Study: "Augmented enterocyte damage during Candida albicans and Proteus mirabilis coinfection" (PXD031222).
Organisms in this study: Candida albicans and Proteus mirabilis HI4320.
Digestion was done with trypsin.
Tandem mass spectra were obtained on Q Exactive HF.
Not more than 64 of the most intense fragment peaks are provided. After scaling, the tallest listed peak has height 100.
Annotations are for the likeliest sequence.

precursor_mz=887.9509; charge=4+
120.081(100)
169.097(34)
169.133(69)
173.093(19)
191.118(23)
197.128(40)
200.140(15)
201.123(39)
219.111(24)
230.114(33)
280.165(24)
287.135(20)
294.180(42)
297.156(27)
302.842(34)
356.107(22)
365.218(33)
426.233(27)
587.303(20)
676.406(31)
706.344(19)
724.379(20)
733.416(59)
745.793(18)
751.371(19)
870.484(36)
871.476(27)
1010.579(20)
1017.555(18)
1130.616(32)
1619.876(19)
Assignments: 294.180 is y2 +FK; 365.218 is y3 +A; 676.406 is y6 +PTL; 733.416 is y7 +G; 870.484 is y8 +H; 1017.555 is y9 +F; 1130.616 is y10 +L; 751.371 is b7; 297.156 is b3-18; 169.097 is PA internal; 169.133 is PV-28 internal; 173.093 is TA internal; 191.118 is AF-28 internal; 197.128 is PV internal; 201.123 is VT internal; 219.111 is AF internal; 230.114 is TQ internal; 287.135 is NTA internal; 426.233 is PVTQ internal; 120.081 is imm(F)
Call: VNTAFAFPAPVTQVEEDISC[Carbamidomethyl]LELFHGPTLAFK (prob. 90%)
Chemical formula: C164H246N38O48S
Calculated monoisotopic mass: 3547.7697 Da
Intensity explained: 75%
Backbone bonds with an ion: 8 of 31
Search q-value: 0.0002
Protein match: Threonine synthase (thrC, B4F2U9)
Residues: 76-107
Taxon: Proteus mirabilis
Measured neutral mass: 3547.774 Da
Stretches of unproven order: V1-F7, P8-E22, P27-L29, F31-K32